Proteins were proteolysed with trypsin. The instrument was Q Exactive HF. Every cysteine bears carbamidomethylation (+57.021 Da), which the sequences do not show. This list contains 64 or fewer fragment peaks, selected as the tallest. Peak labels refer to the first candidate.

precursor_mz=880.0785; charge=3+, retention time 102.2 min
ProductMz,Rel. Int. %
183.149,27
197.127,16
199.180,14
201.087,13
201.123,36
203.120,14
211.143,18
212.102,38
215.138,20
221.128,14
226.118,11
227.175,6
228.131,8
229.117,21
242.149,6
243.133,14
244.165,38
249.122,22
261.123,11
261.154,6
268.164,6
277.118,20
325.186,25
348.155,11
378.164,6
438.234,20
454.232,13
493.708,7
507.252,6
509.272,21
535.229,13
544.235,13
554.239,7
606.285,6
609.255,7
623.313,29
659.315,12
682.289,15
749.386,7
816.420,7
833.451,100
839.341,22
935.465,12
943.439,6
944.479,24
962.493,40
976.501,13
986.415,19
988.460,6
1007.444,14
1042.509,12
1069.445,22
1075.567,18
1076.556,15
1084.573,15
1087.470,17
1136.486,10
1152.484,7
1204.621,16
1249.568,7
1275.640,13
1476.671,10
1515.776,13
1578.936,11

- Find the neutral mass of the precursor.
  The value is 2637.214 Da, the product of (m/z − 1.00728) and 3.

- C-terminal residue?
  Lysine [K].

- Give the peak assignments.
  438.234	y4
509.272	y5 +A
623.313	y6 +N
833.451	y8 +PI
962.493	y9 +E
1075.567	y10 +I
1204.621	y11 +E
554.239	b5
839.341	b8 +GNN
986.415	b9 +F
493.708	b9++
1087.470	b10 +T
544.235	b10++
682.289	b12++ +FE
606.285	y6-NH3
816.420	y8-NH3
944.479	y9-H2O
1069.445	b10-H2O
535.229	b10-H2O++
609.255	b11-NH3++
203.120	a2
183.149	internal-PI-CO
201.087	internal-EA
211.143	internal-PI
215.138	internal-EI-CO
221.128	internal-FT-CO
243.133	internal-EI
249.122	internal-FT
277.118	internal-FE
325.186	internal-PIN
348.155	internal-FEA
378.164	internal-TFE
454.232	internal-EPIN

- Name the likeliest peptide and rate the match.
  MVGHEGNNFTFEAEIEPINAGSFK
How sure: 0.99

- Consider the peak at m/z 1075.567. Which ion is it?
  The ion observed at m/z 1075.567 is y10. It represents the last 10 residues (IEPINAGSFK), charge 1+.

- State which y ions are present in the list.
  y4, y5, y6, y8, y9, y10 and y11.

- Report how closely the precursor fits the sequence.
  The m/z calculates to 880.0796, so the error is -1.2 ppm.

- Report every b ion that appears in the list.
  b5, b8, b9, b10 and b12.